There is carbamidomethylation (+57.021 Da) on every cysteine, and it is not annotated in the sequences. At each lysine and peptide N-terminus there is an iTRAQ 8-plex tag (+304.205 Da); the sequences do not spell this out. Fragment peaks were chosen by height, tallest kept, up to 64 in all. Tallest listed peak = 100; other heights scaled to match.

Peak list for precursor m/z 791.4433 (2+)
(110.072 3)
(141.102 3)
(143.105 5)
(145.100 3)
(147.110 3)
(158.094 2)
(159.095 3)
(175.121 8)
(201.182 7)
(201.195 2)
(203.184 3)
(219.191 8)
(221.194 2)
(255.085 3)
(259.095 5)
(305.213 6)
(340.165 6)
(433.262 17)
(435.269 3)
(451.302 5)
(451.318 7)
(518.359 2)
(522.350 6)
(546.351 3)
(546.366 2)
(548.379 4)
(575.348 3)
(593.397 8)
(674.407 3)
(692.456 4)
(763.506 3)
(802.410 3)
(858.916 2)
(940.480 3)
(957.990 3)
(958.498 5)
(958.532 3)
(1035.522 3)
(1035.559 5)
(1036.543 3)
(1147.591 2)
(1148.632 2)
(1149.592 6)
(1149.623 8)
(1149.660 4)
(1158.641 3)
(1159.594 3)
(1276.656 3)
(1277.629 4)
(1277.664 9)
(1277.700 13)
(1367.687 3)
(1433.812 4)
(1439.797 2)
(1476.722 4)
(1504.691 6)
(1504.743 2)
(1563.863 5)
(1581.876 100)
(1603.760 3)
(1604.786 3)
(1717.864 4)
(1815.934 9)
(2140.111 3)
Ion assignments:
y1-NH3	158.094
y1	175.121
cleaved tag	305.213
y3	435.269
a2	518.359
b2	546.351
b3	674.407
y8	1035.559
y9	1148.632
b8-NH3	1276.656
b8-NH3 isotope	1277.664
Candidates, best first:
* QIQQMVNFIR isolated at M+1, probability 30%
* QIQQMVN(+0.98)FIR, probability 15%
* QIQQ(+0.98)MVNFIR, probability 10%
Precursor neutral mass: 1580.872 Da (M+1 peak)

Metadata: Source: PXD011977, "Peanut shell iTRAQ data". The analysed material came from Arachis hypogaea. Conditions of this sample: run type: fraction series; material: shell; extract: high-pH reversed-phase peptide fraction; itraq channels: mixed treatment conditions. Proteins were subjected to digestion with trypsin. Instrument = TripleTOF 5600.